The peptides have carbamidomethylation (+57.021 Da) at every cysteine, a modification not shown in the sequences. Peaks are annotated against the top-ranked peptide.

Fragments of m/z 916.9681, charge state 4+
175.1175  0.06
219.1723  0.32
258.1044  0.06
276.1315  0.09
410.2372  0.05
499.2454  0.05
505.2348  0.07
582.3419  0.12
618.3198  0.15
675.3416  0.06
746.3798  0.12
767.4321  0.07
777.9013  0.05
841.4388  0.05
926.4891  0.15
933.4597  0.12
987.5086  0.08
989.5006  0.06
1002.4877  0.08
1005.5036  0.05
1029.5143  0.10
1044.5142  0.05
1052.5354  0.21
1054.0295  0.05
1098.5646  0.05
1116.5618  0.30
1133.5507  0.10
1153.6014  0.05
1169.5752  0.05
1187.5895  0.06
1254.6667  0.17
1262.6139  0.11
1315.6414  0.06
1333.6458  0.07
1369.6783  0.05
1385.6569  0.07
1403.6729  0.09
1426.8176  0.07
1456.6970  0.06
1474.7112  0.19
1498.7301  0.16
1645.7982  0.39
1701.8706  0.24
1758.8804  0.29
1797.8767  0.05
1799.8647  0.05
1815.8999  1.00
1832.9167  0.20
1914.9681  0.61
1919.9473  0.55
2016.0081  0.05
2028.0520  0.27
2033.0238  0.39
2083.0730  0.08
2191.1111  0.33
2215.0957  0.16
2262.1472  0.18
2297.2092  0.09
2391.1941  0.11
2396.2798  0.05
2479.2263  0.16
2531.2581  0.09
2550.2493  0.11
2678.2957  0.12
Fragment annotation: 767.4321 y(6), 1029.5143 y(8) +FD, 777.9013 y(13) 2+, 1701.8706 y(14) +F, 1832.9167 y(15) +M, 1919.9473 y(16) +S, 2033.0238 y(17) +I, 1052.5354 y(18) 2+ +A, 1116.5618 y(19) 2+ +Q, 2531.2581 y(22) +EAV, 933.4597 b(9), 1262.6139 b(12) +SIE, 1333.6458 b(13) +A, 1815.8999 y(15)-NH3, 2016.0081 y(17)-NH3, 2215.0957 y(19)-NH3, 410.2372 b(5)-H2O, 1002.4877 b(10)-H2O, 1315.6414 b(13)-H2O, 258.1044 EQ internal
ID: GIGTVTFEQSIEAVQAISMFNGQLLFDRPMHVK at M+1 70%; GIGTVTFEQSIEAVQ[Deamidated]AISMFNGQLLFDRPMHVK 5%; something unlisted 25%

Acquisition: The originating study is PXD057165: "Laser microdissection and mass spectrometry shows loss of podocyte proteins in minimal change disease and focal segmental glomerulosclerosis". Species sampled: Homo sapiens. FFPE kidney sections on PEN slides, deparaffinized; glomeruli laser-microdissected; proteins extracted by heating at 98°C in Tris/zwittergent, reduced with TCEP, alkylated with iodoacetamide, digested with trypsin/LysC; label-free LC-MS/MS on Q Exactive. Experimental condition: material: kidney glomeruli (laser-microdissected, FFPE biopsy); clinical group: membranous nephropathy. Proteins were digested with trypsin. Spectra were acquired on Q Exactive.